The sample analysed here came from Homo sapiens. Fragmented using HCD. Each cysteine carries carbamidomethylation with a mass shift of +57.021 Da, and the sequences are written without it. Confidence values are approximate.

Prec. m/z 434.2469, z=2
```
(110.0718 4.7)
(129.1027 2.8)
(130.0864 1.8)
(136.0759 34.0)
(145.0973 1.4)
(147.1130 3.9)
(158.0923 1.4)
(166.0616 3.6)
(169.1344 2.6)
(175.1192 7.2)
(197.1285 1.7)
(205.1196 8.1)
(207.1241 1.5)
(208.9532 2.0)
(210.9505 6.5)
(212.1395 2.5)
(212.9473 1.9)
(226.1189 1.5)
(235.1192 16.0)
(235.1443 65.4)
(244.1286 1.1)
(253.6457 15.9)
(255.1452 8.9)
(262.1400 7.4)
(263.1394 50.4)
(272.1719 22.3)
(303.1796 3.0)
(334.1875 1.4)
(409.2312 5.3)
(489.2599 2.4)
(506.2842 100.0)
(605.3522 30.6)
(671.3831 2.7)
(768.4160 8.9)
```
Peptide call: VYVPHPR (very high, 99%)
Calculated mass: 866.4763 Da
Precursor mass error: +3.4 ppm
Order taken from the database: none
Peak labels:
  175.1192 y1
  272.1719 y2
  409.2312 y3
  506.2842 y4
  253.6457 y4++
  605.3522 y5
  303.1796 y5++
  768.4160 y6
  263.1394 b2
  158.0923 y1-NH3
  255.1452 y2-NH3
  489.2599 y4-NH3
  235.1443 a2
  169.1344 internal-VP-CO
  197.1285 internal-VP
  207.1241 internal-PH-CO
  235.1192 internal-PH
  334.1875 internal-VPH
  110.0718 H immonium
  136.0759 Y immonium